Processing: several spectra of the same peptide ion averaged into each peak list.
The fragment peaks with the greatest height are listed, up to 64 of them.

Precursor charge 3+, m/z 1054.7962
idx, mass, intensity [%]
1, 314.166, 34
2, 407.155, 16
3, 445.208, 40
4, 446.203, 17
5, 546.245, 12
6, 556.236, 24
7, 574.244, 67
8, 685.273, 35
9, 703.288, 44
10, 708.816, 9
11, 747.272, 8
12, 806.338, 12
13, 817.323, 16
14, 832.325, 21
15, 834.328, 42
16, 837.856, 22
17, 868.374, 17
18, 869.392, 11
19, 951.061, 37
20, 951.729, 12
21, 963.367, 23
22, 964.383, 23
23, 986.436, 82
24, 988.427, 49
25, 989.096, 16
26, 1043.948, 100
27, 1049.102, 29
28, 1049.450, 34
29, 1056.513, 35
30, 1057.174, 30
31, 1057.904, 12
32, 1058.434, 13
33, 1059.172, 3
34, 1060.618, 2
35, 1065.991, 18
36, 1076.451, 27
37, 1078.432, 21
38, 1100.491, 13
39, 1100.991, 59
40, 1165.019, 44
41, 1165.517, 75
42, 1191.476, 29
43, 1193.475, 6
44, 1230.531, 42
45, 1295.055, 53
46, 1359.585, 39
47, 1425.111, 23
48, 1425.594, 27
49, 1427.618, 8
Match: EALMEEMELDPTVC[Carbamidomethyl]VFGEDVGHYGGSYK
P(correct): 0.90
PTMs: carbamidomethylation on C14
Molecular formula: C137H204N32O48S3
Calculated mass: 3161.3668 Da
Share of listed intensity explained: 68%
Bonds covered: 9 of 27
Ion assignments: 314.166 = b3; 445.208 = b4; 446.203 = b4 iso1; 546.245 = a5; 556.236 = b5-H2O; 574.244 = b5; 685.273 = b6-H2O; 703.288 = b6; 806.338 = a7; 834.328 = b7; 837.856 = y15^2+; 963.367 = b8; 964.383 = b8 iso1; 986.436 = y18^2+; 1043.948 = y19^2+; 1049.102 = p-NH3^3+; 1049.450 = p-NH3^3+ iso1; 1058.434 = b9-H2O; 1076.451 = b9; 1100.491 = y20^2+; 1165.019 = y21^2+; 1165.517 = y21^2+ iso1; 1191.476 = b10; 1230.531 = y22^2+; 1295.055 = y23^2+; 1359.585 = y24^2+

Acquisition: The analysed material came from Zea mays. Note that fragmentation was by CID.